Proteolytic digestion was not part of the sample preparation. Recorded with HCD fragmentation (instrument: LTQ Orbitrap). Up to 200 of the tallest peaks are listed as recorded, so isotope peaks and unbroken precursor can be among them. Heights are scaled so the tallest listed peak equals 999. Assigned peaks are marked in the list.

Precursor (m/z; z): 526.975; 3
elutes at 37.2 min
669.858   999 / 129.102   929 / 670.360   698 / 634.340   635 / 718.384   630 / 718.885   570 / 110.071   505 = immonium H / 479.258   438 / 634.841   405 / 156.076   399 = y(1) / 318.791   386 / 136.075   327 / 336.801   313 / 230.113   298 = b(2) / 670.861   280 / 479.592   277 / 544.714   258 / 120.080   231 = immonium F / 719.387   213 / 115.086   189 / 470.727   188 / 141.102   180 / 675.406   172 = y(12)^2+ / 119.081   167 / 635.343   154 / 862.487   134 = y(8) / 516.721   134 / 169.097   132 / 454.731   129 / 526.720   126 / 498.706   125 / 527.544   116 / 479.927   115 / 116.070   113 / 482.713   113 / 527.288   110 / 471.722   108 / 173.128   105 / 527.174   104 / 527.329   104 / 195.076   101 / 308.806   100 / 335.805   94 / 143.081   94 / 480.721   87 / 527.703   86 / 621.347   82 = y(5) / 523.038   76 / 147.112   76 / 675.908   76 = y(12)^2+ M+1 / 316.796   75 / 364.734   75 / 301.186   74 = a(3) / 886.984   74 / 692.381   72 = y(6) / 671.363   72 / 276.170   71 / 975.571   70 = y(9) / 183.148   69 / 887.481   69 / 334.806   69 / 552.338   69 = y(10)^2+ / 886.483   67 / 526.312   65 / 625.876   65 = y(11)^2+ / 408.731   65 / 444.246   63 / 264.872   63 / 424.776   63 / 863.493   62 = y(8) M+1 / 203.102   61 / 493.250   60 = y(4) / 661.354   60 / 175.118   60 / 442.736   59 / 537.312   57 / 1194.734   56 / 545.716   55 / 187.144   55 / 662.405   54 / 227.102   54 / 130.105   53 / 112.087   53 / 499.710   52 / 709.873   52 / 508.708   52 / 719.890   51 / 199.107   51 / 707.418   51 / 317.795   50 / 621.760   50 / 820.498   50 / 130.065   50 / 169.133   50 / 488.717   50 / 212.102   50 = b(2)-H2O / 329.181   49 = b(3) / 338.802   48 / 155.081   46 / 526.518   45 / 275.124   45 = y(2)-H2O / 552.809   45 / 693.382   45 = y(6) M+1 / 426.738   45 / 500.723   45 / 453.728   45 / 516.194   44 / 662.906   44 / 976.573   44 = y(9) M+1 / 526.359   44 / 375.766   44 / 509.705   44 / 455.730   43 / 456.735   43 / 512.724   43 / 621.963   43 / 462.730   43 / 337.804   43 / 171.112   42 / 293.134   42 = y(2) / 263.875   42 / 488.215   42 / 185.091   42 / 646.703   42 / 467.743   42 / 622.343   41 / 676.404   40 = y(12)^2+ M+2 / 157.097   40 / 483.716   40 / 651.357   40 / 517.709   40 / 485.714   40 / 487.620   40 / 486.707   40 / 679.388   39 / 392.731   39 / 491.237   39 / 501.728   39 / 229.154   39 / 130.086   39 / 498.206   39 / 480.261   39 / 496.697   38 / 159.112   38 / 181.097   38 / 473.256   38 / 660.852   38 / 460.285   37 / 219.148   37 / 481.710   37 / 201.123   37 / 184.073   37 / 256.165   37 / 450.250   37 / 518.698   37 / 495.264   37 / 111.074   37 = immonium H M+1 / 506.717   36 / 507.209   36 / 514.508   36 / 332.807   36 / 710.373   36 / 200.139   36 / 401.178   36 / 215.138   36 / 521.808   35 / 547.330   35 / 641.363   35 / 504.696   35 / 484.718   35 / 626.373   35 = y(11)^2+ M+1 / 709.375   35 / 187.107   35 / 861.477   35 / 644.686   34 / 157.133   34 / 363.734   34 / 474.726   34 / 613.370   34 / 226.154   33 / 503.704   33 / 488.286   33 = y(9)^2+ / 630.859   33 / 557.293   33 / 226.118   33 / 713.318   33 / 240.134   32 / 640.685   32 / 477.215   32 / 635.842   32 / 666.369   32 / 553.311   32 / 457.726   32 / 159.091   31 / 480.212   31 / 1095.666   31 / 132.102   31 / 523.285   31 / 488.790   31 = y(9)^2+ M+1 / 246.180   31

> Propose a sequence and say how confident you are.
TQVFKLGLAKSIHH (0.99)

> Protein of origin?
Small ribosomal subunit protein uS4 (RPS9, P46781), residues 112 to 125.

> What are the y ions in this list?
y1, y2, y4, y5, y6, y8, y9, y10, y11 and y12.